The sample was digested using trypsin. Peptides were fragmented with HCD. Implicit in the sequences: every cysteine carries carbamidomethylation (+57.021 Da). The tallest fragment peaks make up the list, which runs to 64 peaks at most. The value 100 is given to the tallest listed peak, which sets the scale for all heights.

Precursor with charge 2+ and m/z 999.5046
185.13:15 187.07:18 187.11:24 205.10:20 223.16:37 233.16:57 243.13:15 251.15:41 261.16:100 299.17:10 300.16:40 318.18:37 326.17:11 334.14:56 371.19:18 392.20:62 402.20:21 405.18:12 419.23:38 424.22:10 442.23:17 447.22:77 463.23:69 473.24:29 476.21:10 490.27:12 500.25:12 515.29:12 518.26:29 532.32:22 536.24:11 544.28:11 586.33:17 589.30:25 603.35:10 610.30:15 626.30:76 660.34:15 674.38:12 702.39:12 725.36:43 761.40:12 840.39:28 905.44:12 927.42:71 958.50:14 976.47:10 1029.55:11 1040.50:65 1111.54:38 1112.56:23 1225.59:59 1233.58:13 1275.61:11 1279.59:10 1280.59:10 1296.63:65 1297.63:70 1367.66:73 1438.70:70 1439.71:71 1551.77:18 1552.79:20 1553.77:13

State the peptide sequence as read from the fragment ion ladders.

In neutral form, the 2+ precursor at m/z 999.5046 has a mass of 1996.995 Da.

Take water plus a proton (19.018) as the start and read the y series from the C-terminus:
y ion 392.20: +373.18 = residues left unassigned
y ion 463.23: +71.03 = A
y ion 626.30: +163.07 = Y
y ion 725.36: +99.06 = V
y ion 840.39: +115.03 = D
y ion 927.42: +87.03 = S
y ion 1040.50: +113.08 = L/I
y ion 1111.54: +71.04 = A
y ion 1225.59: +114.05 = N
y ion 1296.63: +71.04 = A
y ion 1367.66: +71.03 = A
y ion 1438.70: +71.04 = A
y ion 1551.77: +113.07 = L/I
Last y -> MH+ (whole peptide): 446.23 = residues left unassigned

b ladder as read from the N-terminus, with a proton (1.007) as the base:
b2 261.16: +260.15 = maybe F + L/I; order not shown
b3 318.18: +57.02 = G
b4 447.22: +129.04 = E
b ion 702.39: +255.17 = maybe R + V; order not shown
b ion 958.50: +256.11 = a mass that would fit Q + Q

That gives [260.15 Da]GELAAANALSDVYA[373.18 Da]; these steps do not settle the rest. Read L as L or I.

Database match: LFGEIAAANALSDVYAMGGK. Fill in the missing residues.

260.15 Da is LF, whose residues add up to 260.152.
373.18 Da is MGGK, whose residues add up to 373.178.
Peptide mass: 1996.993 Da (calculated).

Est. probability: 99%
Fragment annotation: 261.16 b2, 447.22 b4, 626.30 y6, 1367.66 y14, 927.42 y9, 1439.71 y15 iso1, 1297.63 y13 iso1, 1438.70 y15, 463.23 y5, 1296.63 y13, 1040.50 y10, 392.20 y4, 1225.59 y12, 233.16 a2, 334.14 int FGE, 725.36 y7, 300.16 int GEI, 1111.54 y11, 419.23 a4, 318.18 b3, 840.39 y8, 187.11 y2-NH3, 205.10 int FG, 187.07 int GE, 371.19 int GEIA, 1551.77 y16, 243.13 int EI, 185.13 int IA, 958.50 b10, 702.39 b7, 674.38 a7, 1280.59 y13-NH3 iso1, 1279.59 y13-NH3, 299.17 int NAL